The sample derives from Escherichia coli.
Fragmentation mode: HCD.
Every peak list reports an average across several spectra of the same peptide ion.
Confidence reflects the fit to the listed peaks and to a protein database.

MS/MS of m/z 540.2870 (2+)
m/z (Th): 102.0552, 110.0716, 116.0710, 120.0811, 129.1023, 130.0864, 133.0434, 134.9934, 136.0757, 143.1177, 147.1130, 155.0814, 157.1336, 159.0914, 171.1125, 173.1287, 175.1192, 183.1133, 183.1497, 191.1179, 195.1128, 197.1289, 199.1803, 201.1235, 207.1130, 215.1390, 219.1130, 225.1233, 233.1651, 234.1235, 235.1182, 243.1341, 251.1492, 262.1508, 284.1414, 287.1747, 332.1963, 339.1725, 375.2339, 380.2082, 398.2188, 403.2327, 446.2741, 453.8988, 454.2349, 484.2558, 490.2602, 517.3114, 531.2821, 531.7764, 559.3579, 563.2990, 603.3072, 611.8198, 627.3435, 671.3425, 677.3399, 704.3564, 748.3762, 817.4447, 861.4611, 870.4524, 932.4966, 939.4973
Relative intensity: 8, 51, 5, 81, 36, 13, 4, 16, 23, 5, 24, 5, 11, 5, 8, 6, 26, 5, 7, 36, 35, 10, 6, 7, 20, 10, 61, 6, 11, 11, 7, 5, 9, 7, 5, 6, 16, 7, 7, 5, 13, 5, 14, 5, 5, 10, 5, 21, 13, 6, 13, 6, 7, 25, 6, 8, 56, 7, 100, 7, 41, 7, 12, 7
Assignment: FAIAC(+57.02)AAISR - 99%
Mods: carbamidomethylation on C5
Formula: C47H78N14O13S
Theoretical neutral mass: 1078.5593 Da
Share of listed intensity explained: 52%
Cleavages seen: 9 of 9
Peak annotations:
120.0811 Imm-F
133.0434 Imm-C(cam)
173.1287 int IS-CO
175.1192 y1
183.1133 int IS-H2O
191.1179 a2
201.1235 int IS
219.1130 b2
262.1508 y2
332.1963 b3
339.1725 y6++
375.2339 y3
403.2327 b4
446.2741 y4
517.3114 y5
531.2821 precursor-H2O++
531.7764 precursor-NH3++
677.3399 y6
748.3762 y7
861.4611 y8
932.4966 y9